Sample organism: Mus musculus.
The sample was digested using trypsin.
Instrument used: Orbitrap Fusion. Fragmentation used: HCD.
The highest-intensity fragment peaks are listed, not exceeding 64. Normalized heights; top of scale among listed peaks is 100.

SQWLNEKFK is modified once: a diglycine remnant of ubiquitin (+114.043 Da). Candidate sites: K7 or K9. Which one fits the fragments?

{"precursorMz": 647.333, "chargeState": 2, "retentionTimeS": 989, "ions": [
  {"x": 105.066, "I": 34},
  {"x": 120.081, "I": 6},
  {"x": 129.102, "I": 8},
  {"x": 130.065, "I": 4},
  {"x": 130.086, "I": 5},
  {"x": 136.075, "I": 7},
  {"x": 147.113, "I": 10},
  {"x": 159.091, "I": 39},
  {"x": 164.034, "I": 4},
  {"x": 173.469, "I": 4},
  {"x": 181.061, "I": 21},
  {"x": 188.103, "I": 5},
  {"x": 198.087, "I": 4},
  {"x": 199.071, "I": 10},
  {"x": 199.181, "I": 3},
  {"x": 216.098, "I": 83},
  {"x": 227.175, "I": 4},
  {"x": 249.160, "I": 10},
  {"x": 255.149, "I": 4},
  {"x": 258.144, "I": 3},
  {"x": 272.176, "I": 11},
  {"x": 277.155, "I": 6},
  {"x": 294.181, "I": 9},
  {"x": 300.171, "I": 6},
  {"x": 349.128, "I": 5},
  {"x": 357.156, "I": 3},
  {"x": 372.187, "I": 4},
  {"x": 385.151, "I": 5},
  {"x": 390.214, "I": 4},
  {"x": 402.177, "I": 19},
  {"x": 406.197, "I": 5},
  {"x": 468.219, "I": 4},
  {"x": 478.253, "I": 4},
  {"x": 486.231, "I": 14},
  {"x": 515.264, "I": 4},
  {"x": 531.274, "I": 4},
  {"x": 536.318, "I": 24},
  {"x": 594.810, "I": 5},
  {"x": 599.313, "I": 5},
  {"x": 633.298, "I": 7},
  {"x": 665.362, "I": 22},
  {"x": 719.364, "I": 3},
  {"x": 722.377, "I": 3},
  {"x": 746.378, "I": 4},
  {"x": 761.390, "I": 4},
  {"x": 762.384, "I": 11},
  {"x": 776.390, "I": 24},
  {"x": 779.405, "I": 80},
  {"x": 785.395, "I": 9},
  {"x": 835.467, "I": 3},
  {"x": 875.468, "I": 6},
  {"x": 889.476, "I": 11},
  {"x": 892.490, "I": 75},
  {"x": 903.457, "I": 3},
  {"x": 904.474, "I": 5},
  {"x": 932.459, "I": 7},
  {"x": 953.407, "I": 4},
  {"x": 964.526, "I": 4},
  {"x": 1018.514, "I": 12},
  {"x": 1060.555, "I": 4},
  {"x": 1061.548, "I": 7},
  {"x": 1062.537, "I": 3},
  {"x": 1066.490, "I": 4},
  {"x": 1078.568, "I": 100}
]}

A fit to y1 at 147.113 and y2 at 294.181 is obtained with K7 and not with K9. K7 is the modified position, so the peptide reads SQWLNEK[GG]FK.

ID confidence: 99%
Peak annotations:
m/z 120.081: immonium F
m/z 129.102: y1-H2O
m/z 130.086: y1-NH3
m/z 147.113: y1
m/z 159.091: immonium W
m/z 188.103: a2
m/z 198.087: b2-H2O
m/z 199.071: b2-NH3
m/z 216.098: b2
m/z 272.176: int. WL-CO
m/z 277.155: y2-NH3
m/z 294.181: y2
m/z 300.171: int. WL
m/z 372.187: int. EK[GG]
m/z 385.151: b3-NH3
m/z 390.214: int. K[GG]F
m/z 402.177: b3
m/z 468.219: int. NEK[GG]-H2O
m/z 486.231: int. NEK[GG]
m/z 515.264: b4
m/z 531.274: y7-NH3++
m/z 536.318: y3
m/z 594.810: y8-H2O++
m/z 599.313: int. LNEK[GG]
m/z 633.298: int. NEK[GG]F
m/z 665.362: y4
m/z 761.390: y5-H2O
m/z 762.384: y5-NH3
m/z 779.405: y5
m/z 875.468: y6-NH3
m/z 892.490: y6
m/z 1060.555: y7-H2O
m/z 1061.548: y7-NH3
m/z 1078.568: y7